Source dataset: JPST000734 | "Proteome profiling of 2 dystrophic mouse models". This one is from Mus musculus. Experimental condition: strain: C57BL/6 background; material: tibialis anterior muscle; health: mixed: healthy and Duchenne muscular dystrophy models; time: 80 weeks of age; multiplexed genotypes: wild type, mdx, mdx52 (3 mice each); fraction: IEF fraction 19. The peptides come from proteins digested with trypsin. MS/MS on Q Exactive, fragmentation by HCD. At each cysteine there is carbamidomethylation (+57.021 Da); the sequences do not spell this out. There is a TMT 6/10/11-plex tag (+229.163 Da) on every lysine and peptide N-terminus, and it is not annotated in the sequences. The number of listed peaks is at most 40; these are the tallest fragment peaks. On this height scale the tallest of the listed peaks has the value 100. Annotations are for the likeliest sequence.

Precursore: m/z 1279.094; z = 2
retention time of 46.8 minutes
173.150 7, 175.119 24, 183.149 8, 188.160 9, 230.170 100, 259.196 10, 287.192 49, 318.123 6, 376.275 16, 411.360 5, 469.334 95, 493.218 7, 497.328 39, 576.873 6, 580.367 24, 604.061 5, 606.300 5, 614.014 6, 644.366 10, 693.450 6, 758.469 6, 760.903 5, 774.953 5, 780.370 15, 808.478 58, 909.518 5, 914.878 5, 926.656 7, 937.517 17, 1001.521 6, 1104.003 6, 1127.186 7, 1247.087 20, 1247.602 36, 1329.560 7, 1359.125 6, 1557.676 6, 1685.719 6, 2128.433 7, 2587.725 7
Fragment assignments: {"y1 +R": 175.119, "y4 +ASC": 493.218, "y5 +L": 606.300, "y7 +SS": 780.370, "y15": 1685.719, "b1 +G": 287.192, "b3 +PI": 497.328, "b4 +M[Oxidation]": 644.366, "b7 +LDE": 1001.521, "y2-NH3": 318.123, "b4-CH4SO": 580.367, "b5-CH4SO": 693.450, "b6-CH4SO": 808.478, "b7-CH4SO": 937.517, "a1": 259.196, "a3": 469.334, "intact tag": 230.170}
Top hit: GPIM[Oxidation]LDEVECTGTESSLASCR (good, 90%)
Modifications: oxidation on M4
Matched intensity: 71%
Cleavages seen: 9 of 20
Species: Mus musculus
Residues the ladder does not order: P2-I3, L5-D6, V8-E14, A18-C20